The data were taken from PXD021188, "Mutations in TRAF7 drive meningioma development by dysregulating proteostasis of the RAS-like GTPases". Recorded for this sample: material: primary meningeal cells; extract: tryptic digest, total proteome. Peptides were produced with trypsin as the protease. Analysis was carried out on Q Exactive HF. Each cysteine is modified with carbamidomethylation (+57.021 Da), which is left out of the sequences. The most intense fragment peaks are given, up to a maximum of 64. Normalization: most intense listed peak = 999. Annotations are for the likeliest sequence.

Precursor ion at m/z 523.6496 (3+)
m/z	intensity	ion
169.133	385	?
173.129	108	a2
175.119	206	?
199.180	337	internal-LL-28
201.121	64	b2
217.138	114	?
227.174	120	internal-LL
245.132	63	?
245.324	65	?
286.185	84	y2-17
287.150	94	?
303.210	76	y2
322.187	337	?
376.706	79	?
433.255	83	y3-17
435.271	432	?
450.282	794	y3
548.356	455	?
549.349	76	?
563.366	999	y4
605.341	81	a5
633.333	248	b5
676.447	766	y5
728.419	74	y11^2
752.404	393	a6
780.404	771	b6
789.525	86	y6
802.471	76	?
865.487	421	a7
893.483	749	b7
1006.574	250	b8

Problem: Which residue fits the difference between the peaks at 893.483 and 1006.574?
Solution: The gap comes to 113.091. The residue that fits is leucine or isoleucine (L/I), residue mass 113.084.

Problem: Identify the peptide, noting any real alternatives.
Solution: LSFREFLLIFRK [0.99]

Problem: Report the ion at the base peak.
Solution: m/z 563.366 represents y4, namely the last 4 residues (IFRK), charge 1+.

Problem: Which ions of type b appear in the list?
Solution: b2, b5, b6, b7 and b8.

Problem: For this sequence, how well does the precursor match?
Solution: Using the theoretical m/z of 523.6486, one obtains an error of +2.0 ppm.